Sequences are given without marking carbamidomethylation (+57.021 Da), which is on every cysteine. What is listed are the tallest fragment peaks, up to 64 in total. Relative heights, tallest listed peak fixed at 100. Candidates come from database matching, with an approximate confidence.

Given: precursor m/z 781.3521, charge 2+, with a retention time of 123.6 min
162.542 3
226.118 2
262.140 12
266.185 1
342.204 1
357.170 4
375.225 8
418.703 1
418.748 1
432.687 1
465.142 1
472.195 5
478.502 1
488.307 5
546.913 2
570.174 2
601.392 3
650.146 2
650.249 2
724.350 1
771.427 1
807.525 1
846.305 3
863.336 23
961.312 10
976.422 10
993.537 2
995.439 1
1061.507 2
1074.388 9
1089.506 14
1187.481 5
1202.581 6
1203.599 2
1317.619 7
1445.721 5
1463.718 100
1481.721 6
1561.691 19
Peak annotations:
* 262.140 = y2+
* 375.225 = y3+
* 488.307 = y4+
* 601.392 = y5+
* 570.174 = b4+
* 961.312 = b7+
* 1074.388 = b8+
* 1187.481 = b9+
* 357.170 = b3-H3PO4+
* 472.195 = b4-H3PO4+
* 863.336 = b7-H3PO4+
* 976.422 = b8-H3PO4+
* 1089.506 = b9-H3PO4+
* 1202.581 = b10-H3PO4+
* 1317.619 = b11-H3PO4+
* 1561.691 = precursor+
* 342.204 = int DIL
Possible sequences: {"RMS[+79.9663]DEFDILLDK": "99%"}
Modifications: phosphorylation on S3
Elemental formula: C64H105N16O25PS
Calculated monoisotopic mass: 1560.6895 Da
Error: +0.1 ppm
Cleavages seen: 5 of 11
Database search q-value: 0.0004
Precursor neutral mass: 1560.690 Da

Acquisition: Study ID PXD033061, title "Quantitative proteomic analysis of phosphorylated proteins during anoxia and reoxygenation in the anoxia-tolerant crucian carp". This one is from Carassius carassius. Sample details: material: brain; extract: phosphopeptides (TiO2 enrichment). The proteins had been digested by trypsin. The experiment used Q Exactive as its mass spectrometer.